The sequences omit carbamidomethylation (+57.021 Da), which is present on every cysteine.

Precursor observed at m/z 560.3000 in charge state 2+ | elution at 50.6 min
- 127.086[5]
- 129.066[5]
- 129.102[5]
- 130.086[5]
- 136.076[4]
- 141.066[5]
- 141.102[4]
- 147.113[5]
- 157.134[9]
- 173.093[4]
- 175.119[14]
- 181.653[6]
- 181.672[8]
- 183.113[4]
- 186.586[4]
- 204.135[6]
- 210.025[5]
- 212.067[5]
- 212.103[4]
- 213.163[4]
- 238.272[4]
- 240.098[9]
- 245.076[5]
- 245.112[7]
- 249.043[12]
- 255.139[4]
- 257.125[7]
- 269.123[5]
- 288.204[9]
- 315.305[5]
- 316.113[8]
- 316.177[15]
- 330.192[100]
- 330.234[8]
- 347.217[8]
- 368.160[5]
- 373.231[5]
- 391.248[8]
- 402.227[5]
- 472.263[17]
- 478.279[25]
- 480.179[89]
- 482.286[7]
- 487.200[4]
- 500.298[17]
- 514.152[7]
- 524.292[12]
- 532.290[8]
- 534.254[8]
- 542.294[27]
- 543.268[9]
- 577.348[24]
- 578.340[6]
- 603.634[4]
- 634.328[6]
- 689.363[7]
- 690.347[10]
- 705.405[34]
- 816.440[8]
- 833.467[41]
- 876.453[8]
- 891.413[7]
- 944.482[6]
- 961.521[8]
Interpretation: ASQQQVW[+3.9949]LR
Confidence in the match: probable, 90%
Chemical formula: C48H78N16O15; Matched intensity: 24%; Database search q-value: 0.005; Species: Mycobacterium tuberculosis
What each peak is:
- 127.086[5] "n/a"
- 129.066[5] "n/a"
- 129.102[5] "n/a"
- 130.086[5] "n/a"
- 136.076[4] "n/a"
- 141.066[5] "b(2)-H2O"
- 141.102[4] "n/a"
- 147.113[5] "n/a"
- 157.134[9] "n/a"
- 173.093[4] "n/a"
- 175.119[14] "y(1)"
- 181.653[6] "n/a"
- 181.672[8] "n/a"
- 183.113[4] "n/a"
- 186.586[4] "n/a"
- 204.135[6] "n/a"
- 210.025[5] "n/a"
- 212.067[5] "n/a"
- 212.103[4] "n/a"
- 213.163[4] "n/a"
- 238.272[4] "n/a"
- 240.098[9] "n/a"
- 245.076[5] "n/a"
- 245.112[7] "n/a"
- 249.043[12] "n/a"
- 255.139[4] "n/a"
- 257.125[7] "n/a"
- 269.123[5] "b(3)-H2O"
- 288.204[9] "y(2)"
- 315.305[5] "n/a"
- 316.113[8] "n/a"
- 316.177[15] "n/a"
- 330.192[100] "n/a"
- 330.234[8] "n/a"
- 347.217[8] "n/a"
- 368.160[5] "n/a"
- 373.231[5] "n/a"
- 391.248[8] "n/a"
- 402.227[5] "n/a"
- 472.263[17] "n/a"
- 478.279[25] "y(3)"
- 480.179[89] "n/a"
- 482.286[7] "n/a"
- 487.200[4] "n/a"
- 500.298[17] "n/a"
- 514.152[7] "n/a"
- 524.292[12] "n/a"
- 532.290[8] "n/a"
- 534.254[8] "n/a"
- 542.294[27] "n/a"
- 543.268[9] "n/a"
- 577.348[24] "y(4)"
- 578.340[6] "n/a"
- 603.634[4] "n/a"
- 634.328[6] "n/a"
- 689.363[7] "n/a"
- 690.347[10] "n/a"
- 705.405[34] "y(5)"
- 816.440[8] "y(6)-NH3"
- 833.467[41] "y(6)"
- 876.453[8] "n/a"
- 891.413[7] "n/a"
- 944.482[6] "n/a"
- 961.521[8] "y(7)"

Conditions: Material from Mycobacterium tuberculosis H37Rv was analysed. Digestion protease: trypsin. Spectra from Orbitrap Eclipse.